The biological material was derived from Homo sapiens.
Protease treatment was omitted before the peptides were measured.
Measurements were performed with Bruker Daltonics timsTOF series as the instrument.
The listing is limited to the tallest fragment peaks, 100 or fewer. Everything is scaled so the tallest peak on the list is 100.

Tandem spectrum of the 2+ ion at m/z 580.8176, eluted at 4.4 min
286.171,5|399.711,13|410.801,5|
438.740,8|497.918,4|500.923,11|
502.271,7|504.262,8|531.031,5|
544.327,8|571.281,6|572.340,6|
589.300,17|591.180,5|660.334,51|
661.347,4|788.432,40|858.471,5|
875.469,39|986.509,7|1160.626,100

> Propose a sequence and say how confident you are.
TAISKASAQQR, 99%

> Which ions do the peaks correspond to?
286.171 -> b(3); 502.271 -> y(4); 571.281 -> y(5)-H2O; 572.340 -> b(6); 589.300 -> y(5); 660.334 -> y(6); 661.347 -> y(6) 13C; 788.432 -> y(7); 858.471 -> b(9); 875.469 -> y(8); 986.509 -> b(10); 1160.626 -> p

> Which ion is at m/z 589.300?
At m/z 589.300: y(5), corresponding to the last 5 residues (SAQQR), charge 1+.